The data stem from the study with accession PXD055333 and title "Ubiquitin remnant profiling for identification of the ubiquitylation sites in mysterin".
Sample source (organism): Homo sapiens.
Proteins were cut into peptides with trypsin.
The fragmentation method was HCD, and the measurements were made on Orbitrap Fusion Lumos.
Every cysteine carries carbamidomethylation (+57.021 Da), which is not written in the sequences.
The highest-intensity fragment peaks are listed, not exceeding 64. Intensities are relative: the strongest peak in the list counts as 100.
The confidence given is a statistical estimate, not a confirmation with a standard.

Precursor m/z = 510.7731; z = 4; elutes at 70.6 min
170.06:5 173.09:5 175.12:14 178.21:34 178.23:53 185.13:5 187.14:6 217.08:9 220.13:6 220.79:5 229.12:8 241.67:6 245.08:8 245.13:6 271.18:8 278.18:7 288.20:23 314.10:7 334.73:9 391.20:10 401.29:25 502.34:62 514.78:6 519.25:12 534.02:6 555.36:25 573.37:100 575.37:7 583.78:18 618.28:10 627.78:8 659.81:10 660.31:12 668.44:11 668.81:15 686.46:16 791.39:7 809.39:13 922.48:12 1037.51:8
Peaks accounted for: y1 at 175.12 | internal-IA at 185.13 | internal-ES at 217.08 | internal-LD at 229.12 | internal-DE at 245.08 | y2-NH3 at 271.18 | y5-H2O 2+ at 278.18 | y2 at 288.20 | y6-H2O 2+ at 334.73 | y3 at 401.29 | y4 at 502.34 | b9 2+ at 519.25 | y5-H2O at 555.36 | y5 at 573.37 | b10 2+ at 583.78 | b11-H2O 2+ at 618.28 | y6-H2O at 668.44 | b12-H2O 2+ at 668.81 | y6 at 686.46 | b7 at 809.39 | b8 at 922.48 | b9 at 1037.51
Peptide call: GEHK[GG]SGVLDESTIATILR
Chance of being right: 99%
Could also be: none
Theoretical neutral mass: 2039.0647 Da; Explained intensity: 68%; Backbone bonds with an ion: 10 of 17; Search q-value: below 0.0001; Organism: Homo sapiens; Order not shown by the fragments: G1-V7, S11-T12